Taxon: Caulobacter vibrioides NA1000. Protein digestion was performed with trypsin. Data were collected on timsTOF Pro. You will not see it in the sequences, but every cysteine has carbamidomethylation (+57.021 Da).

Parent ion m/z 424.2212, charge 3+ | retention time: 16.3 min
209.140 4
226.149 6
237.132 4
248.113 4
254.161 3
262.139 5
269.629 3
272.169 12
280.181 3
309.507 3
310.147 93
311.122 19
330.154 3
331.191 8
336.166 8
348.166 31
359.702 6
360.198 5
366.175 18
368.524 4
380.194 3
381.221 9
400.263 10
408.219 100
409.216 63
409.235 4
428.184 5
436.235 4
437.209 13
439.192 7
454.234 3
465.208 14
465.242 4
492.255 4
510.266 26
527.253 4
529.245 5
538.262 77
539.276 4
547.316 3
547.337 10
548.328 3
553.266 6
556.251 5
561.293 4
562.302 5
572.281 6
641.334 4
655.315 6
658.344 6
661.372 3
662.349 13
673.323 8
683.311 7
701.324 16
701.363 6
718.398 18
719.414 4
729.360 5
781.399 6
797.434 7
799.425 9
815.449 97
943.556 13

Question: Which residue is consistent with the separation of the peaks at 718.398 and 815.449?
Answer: Observed difference: 97.051. Matching residue: proline (P). Residue mass: 97.053.

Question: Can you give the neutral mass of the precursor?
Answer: 1269.642 Da, which is the difference m/z − 1.00728 multiplied by 3.

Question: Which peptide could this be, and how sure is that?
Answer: DDPKPGNFKPR - firm

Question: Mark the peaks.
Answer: y2-18 = 254.161, y2 = 272.169, y5^2 = 331.191, y6^2 = 359.702, y3 = 400.263, y4 = 547.337, b5 = 553.266, int. PKPGNF = 641.334, y5 = 661.372, y6-17 = 701.363, y6 = 718.398, y7 = 815.449, y8 = 943.556

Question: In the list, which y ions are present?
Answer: y2, y3, y4, y5, y6, y7 and y8.